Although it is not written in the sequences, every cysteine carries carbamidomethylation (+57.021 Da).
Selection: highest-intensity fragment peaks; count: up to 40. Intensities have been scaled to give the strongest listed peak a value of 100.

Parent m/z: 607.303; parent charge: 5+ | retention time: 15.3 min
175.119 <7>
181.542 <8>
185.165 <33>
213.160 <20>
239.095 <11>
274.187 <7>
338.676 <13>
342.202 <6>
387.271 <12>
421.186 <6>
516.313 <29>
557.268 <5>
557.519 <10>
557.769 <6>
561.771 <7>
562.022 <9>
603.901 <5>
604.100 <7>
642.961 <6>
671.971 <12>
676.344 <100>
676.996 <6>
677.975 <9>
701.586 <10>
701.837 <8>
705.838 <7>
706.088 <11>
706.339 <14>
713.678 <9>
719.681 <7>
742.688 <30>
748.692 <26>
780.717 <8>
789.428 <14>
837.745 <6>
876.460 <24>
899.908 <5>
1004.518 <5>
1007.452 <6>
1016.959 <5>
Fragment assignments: 175.12 is y1, 274.19 is y2, 387.27 is y3, 516.31 is y4, 676.34 is y5, 338.68 is y5^2, 789.43 is y6, 876.46 is y7, 1004.52 is y8, 213.16 is b2, 342.20 is b3, 677.00 is b18^3, 719.68 is b19^3, 748.69 is b20^3, 185.17 is a2, 603.90 is parent-17^5, 604.10 is parent-17^5 iso1
Sequence: LVEIVHPSQEEDRHSNASQSLCEIVR
Assignment confidence: 0.90
Formula: C126H206N40O45S | Monoisotopic mass: 3031.4781 Da | From protein: Serine/threonine-protein phosphatase 6 regulatory subunit 3 (PPP6R3, Q5H9R7) | Position in protein: 195-220 | Species: Homo sapiens | Neutral mass: 3031.479 Da | Order not shown by the fragments: L1-V2, I4-S18

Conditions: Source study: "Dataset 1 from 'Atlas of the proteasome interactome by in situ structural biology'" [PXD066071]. The sample was obtained from Homo sapiens. The sample: treatment: in situ SDA crosslinking with UV; fraction: SEC fraction 6. The proteins underwent trypsin digestion. Spectra were acquired on Orbitrap Eclipse.